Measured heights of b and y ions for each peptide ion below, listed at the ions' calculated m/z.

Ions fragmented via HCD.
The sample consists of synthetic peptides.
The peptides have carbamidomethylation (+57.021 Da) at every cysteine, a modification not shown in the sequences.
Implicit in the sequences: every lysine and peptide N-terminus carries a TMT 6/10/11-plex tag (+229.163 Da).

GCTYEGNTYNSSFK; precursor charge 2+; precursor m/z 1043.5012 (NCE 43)
376.276 : 100% <y1>
548.270 : 95% <b3>
447.222 : 90% <b2>
287.192 : 71% <b1>
840.376 : 61% <b5>
711.333 : 58% <b4>
1011.440 : 47% <b7>
523.344 : 45% <y2>
610.376 : 37% <y3>
697.408 : 35% <y4>
897.397 : 31% <b6>
811.451 : 24% <y5>
1112.488 : 20% <b8>
974.514 : 13% <y6>
1075.562 : 7% <y7>
1275.551 : 7% <b9>
1389.594 : 7% <b10>
1246.627 : 5% <y9>

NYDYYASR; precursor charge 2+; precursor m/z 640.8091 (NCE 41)
622.303 : 100% <b3>
659.315 : 76% <y5>
785.367 : 61% <b4>
175.119 : 50% <y1>
948.430 : 22% <b5>
344.213 : 21% <b1>
507.276 : 9% <b2>
937.405 : 8% <y7>
333.188 : 7% <y3>
774.342 : 7% <y6>
1019.467 : 7% <b6>
262.151 : 6% <y2>
496.251 : 6% <y4>

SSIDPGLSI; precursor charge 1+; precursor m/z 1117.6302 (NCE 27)
632.345 : 100% <b4>
899.504 : 10% <b7>
517.318 : 8% <b3>
486.292 : 5% <y5>
986.536 : 5% <b8>
404.234 : 3% <b2>
786.419 : 3% <b6>
317.202 : 2% <b1>
601.319 : 1% <y6>
729.398 : 1% <b5>

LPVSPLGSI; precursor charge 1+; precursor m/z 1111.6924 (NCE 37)
343.254 : 100% <b1>
539.375 : 27% <b3>
486.292 : 26% <y5>
626.407 : 26% <b4>
440.307 : 21% <b2>
573.324 : 9% <y6>
769.445 : 5% <y8>
219.134 : 3% <y2>
276.155 : 3% <y3>
836.544 : 3% <b6>
389.239 : 2% <y4>
893.566 : 2% <b7>
132.102 : 1% <y1>
980.598 : 1% <b8>

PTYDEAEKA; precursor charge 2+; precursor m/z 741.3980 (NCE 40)
706.361 : 100% <b4>
447.313 : 61% <y2>
835.404 : 57% <b5>
776.435 : 55% <y5>
647.393 : 47% <y4>
428.271 : 42% <b2>
1035.483 : 35% <b7>
906.441 : 34% <b6>
576.355 : 31% <y3>
891.462 : 24% <y6>
1054.525 : 23% <y7>
591.334 : 18% <b3>
696.874 : 16% <b8^2>
1155.573 : 10% <y8>
327.223 : 5% <b1>

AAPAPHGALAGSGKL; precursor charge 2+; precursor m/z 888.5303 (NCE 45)
301.207 : 100% <b1>
372.244 : 79% <b2>
540.334 : 36% <b4>
761.472 : 23% <y6>
690.435 : 20% <y5>
469.297 : 17% <b3>
1002.615 : 15% <y9>
546.381 : 14% <y3>
416.237 : 9% <b7^2>
902.505 : 8% <b8>
489.360 : 7% <y2>
633.413 : 7% <y4>
831.467 : 7% <b7>
945.593 : 7% <y8>
774.446 : 6% <b6>
1236.726 : 5% <y11>